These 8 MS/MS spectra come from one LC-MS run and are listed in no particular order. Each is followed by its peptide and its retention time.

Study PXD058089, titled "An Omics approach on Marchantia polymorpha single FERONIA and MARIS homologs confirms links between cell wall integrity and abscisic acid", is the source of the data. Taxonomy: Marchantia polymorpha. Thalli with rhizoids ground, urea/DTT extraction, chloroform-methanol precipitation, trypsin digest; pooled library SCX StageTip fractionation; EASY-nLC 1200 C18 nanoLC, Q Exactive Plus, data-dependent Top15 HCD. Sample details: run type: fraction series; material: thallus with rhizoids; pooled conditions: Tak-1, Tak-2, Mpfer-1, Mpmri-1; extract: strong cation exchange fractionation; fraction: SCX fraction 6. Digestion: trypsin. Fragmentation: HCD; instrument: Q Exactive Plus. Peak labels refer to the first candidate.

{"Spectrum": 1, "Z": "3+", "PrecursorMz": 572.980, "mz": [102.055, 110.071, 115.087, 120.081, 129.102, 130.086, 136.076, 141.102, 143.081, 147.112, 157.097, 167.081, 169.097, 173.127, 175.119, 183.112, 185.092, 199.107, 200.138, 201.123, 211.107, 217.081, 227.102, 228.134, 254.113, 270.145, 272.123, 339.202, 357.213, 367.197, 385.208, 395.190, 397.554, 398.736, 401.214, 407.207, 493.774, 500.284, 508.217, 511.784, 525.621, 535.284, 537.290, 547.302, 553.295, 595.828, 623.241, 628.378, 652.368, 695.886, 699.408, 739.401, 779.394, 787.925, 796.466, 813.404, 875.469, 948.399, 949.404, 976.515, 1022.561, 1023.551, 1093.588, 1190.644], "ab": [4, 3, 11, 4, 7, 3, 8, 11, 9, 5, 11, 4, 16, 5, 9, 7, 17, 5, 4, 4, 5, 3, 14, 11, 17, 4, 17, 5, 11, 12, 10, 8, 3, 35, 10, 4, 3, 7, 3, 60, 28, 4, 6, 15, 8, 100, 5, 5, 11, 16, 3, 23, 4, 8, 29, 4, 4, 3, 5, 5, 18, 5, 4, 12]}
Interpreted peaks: {"E immonium": 102.055, "a2": 115.087, "AP-28 internal": 141.102, "b2": 143.081, "PS-28 internal": 157.097, "PS-18 internal": 167.081, "AP internal": 169.097, "SL-28 internal": 173.127, "y1": 175.119, "SL-18 internal": 183.112, "PS internal": 185.092, "PE-28 internal": 199.107, "AK internal": 200.138, "SL internal": 201.123, "PE internal": 227.102, "PSS-18 internal": 254.113, "PSS internal": 272.123, "PSSL internal": 385.208, "PAPE internal": 395.190, "y7(2+)": 398.736, "y3": 401.214, "y4": 500.284, "y9(2+)": 511.784, "y15(3+)": 525.621, "y10(2+)": 547.302, "PSSLPA internal": 553.295, "y11(2+)": 595.828, "y5": 628.378, "y12(2+)": 652.368, "y13(2+)": 695.886, "y6": 699.408, "y14(2+)": 739.401, "y15(2+)": 787.925, "y7": 796.466, "y9": 1022.561, "y10": 1093.588, "y11": 1190.644}
Best hit: AAPSSLPAPEPAKVPER
Estimated probability: 99%
Eluted at 51.1 min

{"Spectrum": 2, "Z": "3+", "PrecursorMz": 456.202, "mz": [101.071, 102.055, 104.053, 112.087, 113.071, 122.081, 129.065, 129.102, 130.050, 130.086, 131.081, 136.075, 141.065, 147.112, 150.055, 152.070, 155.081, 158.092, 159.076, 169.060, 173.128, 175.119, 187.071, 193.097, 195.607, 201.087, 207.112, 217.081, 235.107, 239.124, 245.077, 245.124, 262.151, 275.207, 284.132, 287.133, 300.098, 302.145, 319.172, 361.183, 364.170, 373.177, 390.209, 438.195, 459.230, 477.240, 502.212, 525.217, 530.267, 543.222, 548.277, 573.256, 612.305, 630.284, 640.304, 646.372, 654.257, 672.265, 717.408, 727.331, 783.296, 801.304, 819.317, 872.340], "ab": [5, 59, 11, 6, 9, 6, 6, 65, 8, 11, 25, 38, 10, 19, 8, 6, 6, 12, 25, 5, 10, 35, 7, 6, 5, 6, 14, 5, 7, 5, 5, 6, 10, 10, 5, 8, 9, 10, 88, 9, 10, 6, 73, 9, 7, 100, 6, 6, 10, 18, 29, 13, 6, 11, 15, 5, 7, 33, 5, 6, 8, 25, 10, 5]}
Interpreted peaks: {"AG-28 internal": 101.071, "a1": 102.055, "M immonium": 104.053, "R-17 immonium": 112.087, "AG internal": 129.065, "y1-17": 158.092, "a2": 159.076, "b2-18": 169.060, "y1": 175.119, "b2": 187.071, "y4(2+)": 195.607, "EA internal": 201.087, "DE-28 internal": 217.081, "y5(2+)": 239.124, "DE internal": 245.077, "y2-17": 245.124, "y2": 262.151, "ASAG internal": 287.133, "b3-18": 300.098, "y3-17": 302.145, "y3": 319.172, "y4": 390.209, "y5-18": 459.230, "y5": 477.240, "KDEE internal": 502.212, "y6-18": 530.267, "b5-18": 543.222, "y6": 548.277, "b6-18": 672.265, "b7-18": 801.304, "b7": 819.317, "b8-18": 872.340}
Best hit: EGMKDEEASAGSR
Estimated probability: 99%
Eluted at 15.2 min

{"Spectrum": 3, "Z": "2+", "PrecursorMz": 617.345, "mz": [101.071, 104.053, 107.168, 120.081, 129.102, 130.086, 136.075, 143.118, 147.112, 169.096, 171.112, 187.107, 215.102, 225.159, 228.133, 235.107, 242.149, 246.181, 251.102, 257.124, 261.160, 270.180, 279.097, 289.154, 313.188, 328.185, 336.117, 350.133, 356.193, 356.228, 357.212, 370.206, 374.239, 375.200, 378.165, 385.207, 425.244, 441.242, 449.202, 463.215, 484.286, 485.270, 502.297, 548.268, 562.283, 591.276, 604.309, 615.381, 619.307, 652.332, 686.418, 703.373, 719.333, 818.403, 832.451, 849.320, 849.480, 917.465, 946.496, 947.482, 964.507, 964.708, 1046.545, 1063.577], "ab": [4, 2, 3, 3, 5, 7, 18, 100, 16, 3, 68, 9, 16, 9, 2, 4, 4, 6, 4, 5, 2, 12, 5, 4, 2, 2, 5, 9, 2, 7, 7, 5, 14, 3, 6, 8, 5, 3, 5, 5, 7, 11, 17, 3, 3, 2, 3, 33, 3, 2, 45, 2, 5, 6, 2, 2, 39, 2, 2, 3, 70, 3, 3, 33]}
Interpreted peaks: {"Q immonium": 101.071, "y1-18": 129.102, "y1-17": 130.086, "Y immonium": 136.075, "a2": 143.118, "y1": 147.112, "b2": 171.112, "VD-28 internal": 187.107, "VD internal": 215.102, "QV internal": 228.133, "YA internal": 235.107, "LQ internal": 242.149, "y2": 246.181, "DY-28 internal": 251.102, "QQ internal": 257.124, "b3": 270.180, "DY internal": 279.097, "ALQ internal": 313.188, "IVD internal": 328.185, "DYA internal": 350.133, "QQV internal": 356.193, "y3-18": 356.228, "y3-17": 357.212, "LQQ internal": 370.206, "y3": 374.239, "VDY internal": 378.165, "b4": 385.207, "y7(2+)": 425.244, "ALQQ internal": 441.242, "VDYA internal": 449.202, "DYAL internal": 463.215, "y4-18": 484.286, "y4-17": 485.270, "y4": 502.297, "b5": 548.268, "y5": 615.381, "b6": 619.307, "y6": 686.418, "y7-17": 832.451, "y7": 849.480, "y8-18": 946.496, "y8-17": 947.482, "y8": 964.507, "y9-17": 1046.545, "y9": 1063.577}
Best hit: GIVDYALQQVK
Estimated probability: 99%
Eluted at 80.9 min

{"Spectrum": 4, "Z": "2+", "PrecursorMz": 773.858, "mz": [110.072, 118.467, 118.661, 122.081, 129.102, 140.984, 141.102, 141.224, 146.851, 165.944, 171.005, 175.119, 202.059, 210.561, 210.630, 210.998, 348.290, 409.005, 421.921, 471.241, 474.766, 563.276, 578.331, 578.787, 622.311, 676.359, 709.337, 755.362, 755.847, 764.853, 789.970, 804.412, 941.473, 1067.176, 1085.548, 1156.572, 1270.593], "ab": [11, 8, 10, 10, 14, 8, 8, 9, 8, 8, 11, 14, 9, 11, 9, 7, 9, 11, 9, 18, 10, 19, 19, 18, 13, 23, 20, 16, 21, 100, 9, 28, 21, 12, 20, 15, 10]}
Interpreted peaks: {"H immonium": 110.072, "y1": 175.119, "y8(2+)": 471.241, "y5": 563.276, "y11(2+)": 578.787, "y12(2+)": 622.311, "y6": 676.359, "y14(2+)": 709.337, "precursor-18(2+)": 764.853, "y7": 804.412, "y8": 941.473, "y10": 1085.548, "y11": 1156.572}
Best hit: ESSSAGSHQLSTAER
Estimated probability: 99%
Eluted at 17.7 min

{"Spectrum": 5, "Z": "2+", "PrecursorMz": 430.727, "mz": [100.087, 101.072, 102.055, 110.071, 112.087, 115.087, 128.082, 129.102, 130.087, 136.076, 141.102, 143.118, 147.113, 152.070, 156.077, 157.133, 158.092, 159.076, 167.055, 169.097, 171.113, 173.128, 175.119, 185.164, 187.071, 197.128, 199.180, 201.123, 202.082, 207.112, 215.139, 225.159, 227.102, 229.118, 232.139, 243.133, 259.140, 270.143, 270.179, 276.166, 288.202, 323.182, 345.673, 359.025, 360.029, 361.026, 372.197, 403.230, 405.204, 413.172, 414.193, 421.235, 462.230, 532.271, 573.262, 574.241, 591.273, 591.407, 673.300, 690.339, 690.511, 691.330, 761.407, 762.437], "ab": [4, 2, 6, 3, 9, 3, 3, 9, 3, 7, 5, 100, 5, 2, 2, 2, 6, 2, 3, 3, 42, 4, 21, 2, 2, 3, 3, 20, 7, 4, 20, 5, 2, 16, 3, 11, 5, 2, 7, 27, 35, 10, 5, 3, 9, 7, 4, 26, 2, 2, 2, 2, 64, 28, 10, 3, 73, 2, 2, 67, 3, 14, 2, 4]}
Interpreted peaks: {"E immonium": 102.055, "R-17 immonium": 112.087, "a2": 143.118, "y1-17": 158.092, "EG-28 internal": 159.076, "b2": 171.113, "y1": 175.119, "EG internal": 187.071, "VE-28 internal": 201.123, "VE internal": 229.118, "y2-17": 259.140, "b3": 270.179, "y2": 276.166, "y6(2+)": 345.673, "y4": 462.230, "y5-18": 573.262, "y5-17": 574.241, "y5": 591.273, "y6": 690.339}
Best hit: GIVEGETR
Estimated probability: 99%
Eluted at 19.1 min

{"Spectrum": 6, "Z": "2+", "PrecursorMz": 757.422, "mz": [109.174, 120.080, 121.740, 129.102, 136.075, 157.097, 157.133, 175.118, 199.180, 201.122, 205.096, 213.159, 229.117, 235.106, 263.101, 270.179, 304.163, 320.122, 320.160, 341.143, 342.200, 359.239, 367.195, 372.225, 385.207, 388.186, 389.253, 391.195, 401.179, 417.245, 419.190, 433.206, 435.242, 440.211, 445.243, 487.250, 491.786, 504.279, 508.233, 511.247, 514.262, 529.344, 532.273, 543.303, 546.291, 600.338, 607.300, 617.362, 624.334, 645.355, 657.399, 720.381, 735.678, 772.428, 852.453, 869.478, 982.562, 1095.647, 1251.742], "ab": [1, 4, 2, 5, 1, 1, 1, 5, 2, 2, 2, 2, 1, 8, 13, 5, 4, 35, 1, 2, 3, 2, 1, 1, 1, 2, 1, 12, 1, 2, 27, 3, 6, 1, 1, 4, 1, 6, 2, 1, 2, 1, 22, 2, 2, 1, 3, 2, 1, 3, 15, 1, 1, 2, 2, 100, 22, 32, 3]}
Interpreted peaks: {"F immonium": 120.080, "GV-28 internal": 129.102, "GV internal": 157.097, "y1": 175.118, "FG internal": 205.096, "VL internal": 213.159, "a2": 235.106, "b2": 263.101, "GVL internal": 270.179, "FGV internal": 304.163, "b3": 320.122, "PDQ internal": 341.143, "y3": 359.239, "a4": 391.195, "b4-18": 401.179, "FGVL internal": 417.245, "b4": 419.190, "y8(2+)": 435.242, "y9(2+)": 491.786, "a5": 504.279, "PDQGI internal": 511.247, "b5-18": 514.262, "y5": 529.344, "b5": 532.273, "y12-18(2+)": 617.362, "b6": 645.355, "y6": 657.399, "y7": 772.428, "y8-17": 852.453, "y8": 869.478, "y9": 982.562, "y10": 1095.647, "y12": 1251.742}
Best hit: DFGVLIPDQGIALR
Estimated probability: 99%
Eluted at 90.1 min

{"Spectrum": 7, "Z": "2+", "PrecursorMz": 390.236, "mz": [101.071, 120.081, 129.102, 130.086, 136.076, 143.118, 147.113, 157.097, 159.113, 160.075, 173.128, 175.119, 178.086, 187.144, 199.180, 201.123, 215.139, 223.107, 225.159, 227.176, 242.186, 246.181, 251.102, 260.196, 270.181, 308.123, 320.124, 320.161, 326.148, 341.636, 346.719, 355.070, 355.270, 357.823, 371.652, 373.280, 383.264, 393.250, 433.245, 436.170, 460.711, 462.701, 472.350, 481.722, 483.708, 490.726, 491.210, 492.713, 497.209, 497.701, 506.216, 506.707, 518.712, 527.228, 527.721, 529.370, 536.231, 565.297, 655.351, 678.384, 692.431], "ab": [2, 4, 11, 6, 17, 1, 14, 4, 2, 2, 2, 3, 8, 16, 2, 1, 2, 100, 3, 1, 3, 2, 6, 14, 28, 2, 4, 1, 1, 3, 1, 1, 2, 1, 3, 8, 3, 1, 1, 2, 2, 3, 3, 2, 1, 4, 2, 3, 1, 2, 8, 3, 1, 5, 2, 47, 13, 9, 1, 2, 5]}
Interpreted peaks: {"y1-18": 129.102, "y1-17": 130.086, "Y immonium": 136.076, "y1": 147.113, "GV internal": 157.097, "LL-28 internal": 199.180, "a2": 223.107, "LL internal": 227.176, "y2-18": 242.186, "b2": 251.102, "y2": 260.196, "GVL internal": 270.181, "b3": 308.123, "YGV internal": 320.161, "y6(2+)": 346.719, "y3-18": 355.270, "y3": 373.280, "GVLL internal": 383.264, "YGVL internal": 433.245, "y4": 472.350, "y5": 529.370, "y6": 692.431}
Best hit: SYGVLLK
Estimated probability: 99%
Eluted at 51.2 min

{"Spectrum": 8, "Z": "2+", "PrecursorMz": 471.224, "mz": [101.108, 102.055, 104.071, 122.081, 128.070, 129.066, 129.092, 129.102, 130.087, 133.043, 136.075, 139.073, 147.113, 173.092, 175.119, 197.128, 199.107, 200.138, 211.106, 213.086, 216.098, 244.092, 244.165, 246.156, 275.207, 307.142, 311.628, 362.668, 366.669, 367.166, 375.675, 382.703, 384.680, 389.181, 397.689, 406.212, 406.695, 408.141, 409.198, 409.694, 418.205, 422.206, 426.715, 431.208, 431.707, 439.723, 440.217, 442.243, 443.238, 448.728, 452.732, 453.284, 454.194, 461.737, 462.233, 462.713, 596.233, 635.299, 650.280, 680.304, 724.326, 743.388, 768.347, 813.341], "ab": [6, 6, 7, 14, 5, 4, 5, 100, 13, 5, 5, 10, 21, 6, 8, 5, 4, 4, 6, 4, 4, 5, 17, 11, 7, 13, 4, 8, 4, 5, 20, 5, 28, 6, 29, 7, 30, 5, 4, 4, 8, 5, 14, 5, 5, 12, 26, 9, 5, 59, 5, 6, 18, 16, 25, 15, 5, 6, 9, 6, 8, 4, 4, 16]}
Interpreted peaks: {"a1": 101.108, "E immonium": 102.055, "y1-18": 129.102, "y1-17": 130.087, "C(cam) immonium": 133.043, "Y immonium": 136.075, "y1": 147.113, "y2": 307.142, "y3-17": 389.181, "y3": 406.212, "precursor-17(2+)": 462.713, "b5": 635.299, "y5": 650.280, "y6": 813.341}
Best hit: KYEDVC[Carbamidomethyl]K
Estimated probability: 95%
Eluted at 8.6 min